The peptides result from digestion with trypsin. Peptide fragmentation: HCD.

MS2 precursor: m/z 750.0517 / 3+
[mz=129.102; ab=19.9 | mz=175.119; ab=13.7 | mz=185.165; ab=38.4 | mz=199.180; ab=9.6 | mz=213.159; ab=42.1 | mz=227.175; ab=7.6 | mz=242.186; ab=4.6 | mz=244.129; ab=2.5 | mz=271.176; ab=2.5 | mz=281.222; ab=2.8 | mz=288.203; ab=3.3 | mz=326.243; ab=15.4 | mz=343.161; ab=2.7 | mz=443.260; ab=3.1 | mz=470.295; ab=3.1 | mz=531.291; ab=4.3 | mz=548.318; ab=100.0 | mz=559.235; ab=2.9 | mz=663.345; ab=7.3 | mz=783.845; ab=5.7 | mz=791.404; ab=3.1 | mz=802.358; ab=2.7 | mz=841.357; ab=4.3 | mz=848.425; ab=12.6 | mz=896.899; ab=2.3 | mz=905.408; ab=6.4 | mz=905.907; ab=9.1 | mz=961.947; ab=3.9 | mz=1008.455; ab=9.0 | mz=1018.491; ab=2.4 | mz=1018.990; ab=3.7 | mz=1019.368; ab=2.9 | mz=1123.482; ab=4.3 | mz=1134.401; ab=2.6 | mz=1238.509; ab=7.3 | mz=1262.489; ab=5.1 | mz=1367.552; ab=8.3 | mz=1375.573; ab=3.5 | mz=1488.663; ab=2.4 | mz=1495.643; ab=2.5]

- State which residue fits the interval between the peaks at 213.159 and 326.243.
  The gap amounts to 113.084; the matching residue is leucine or isoleucine (L/I) at residue mass 113.084.

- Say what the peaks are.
  175.119 [y1], 288.203 [y2], 548.318 [y4], 663.345 [y5], 791.404 [y6], 848.425 [y7], 1008.455 [y8], 1123.482 [y9], 1238.509 [y10], 1367.552 [y11], 1495.643 [y12], 783.845 [y13^2], 841.357 [y14^2], 905.408 [y15^2], 961.947 [y16^2], 1018.491 [y17^2], 213.159 [b2], 326.243 [b3], 271.176 [y2-NH3], 531.291 [y4-NH3], 896.899 [y15-NH3^2], 185.165 [a2], 199.180 [internal LL-CO], 227.175 [internal LL], 242.186 [internal LK], 244.129 [internal KD], 443.260 [internal KDAK], 470.295 [internal LLKD], 905.907 [y15^2 M+1], 1018.990 [y17^2 M+1]

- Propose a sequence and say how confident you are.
  VLLLKDAKEDDC[Carbamidomethyl]GQDPYIR
Estimated confidence: 99%